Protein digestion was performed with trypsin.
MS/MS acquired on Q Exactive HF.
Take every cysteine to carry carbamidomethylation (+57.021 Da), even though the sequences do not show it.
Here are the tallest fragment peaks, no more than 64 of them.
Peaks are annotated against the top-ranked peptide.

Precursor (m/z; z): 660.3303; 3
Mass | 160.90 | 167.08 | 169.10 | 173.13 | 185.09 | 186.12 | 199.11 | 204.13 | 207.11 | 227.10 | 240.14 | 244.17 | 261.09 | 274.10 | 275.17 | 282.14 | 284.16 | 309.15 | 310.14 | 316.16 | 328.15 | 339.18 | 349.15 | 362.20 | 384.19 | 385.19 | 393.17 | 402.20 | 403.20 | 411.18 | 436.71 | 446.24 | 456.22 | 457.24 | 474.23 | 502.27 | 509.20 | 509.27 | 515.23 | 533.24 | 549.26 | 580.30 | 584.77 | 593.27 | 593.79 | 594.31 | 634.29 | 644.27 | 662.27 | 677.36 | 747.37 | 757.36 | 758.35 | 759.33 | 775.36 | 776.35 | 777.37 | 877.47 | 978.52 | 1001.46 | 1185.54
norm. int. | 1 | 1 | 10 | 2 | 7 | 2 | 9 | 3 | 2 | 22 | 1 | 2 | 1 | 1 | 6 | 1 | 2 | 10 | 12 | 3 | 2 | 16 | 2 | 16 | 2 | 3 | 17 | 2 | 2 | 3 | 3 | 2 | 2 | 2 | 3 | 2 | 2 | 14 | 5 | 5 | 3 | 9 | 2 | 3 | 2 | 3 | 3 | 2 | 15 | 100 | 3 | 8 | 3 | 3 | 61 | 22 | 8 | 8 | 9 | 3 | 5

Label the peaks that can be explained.
  204.13 y2
  275.17 y3
  362.20 y4
  509.27 y5
  580.30 y6
  677.36 y7
  339.18 y7++
  877.47 y9
  978.52 y10
  274.10 b3
  402.20 b4
  533.24 b5
  662.27 b6
  775.36 b7
  436.71 b8++
  1001.46 b9
  186.12 y2-H2O
  282.14 y6-NH3++
  594.31 y12-NH3++
  384.19 b4-H2O
  515.23 b5-H2O
  644.27 b6-H2O
  757.36 b7-H2O
  1185.54 b11-H2O
  593.27 b11-H2O++
  747.37 a7
  169.10 int(PA)
  199.11 int(PE-CO)
  227.10 int(PE)
  261.09 int(ME)
  310.14 int(PET-H2O)
  316.16 int(PAF)
  328.15 int(PET)
  474.23 int(PAFSA)
  502.27 int(KMEI)

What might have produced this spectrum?
#1 TGDKMEIPETTVPAFSAGK (confidence 99%)

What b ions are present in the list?
b3, b4, b5, b6, b7, b8 and b9.

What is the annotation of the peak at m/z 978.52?
Assignment for m/z 978.52: y10, i.e. the last 10 residues (TTVPAFSAGK), charge 1+.

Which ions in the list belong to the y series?
y2, y3, y4, y5, y6, y7, y9 and y10.

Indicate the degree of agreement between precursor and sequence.
The calculated m/z is 660.3312, so the error is -1.3 ppm.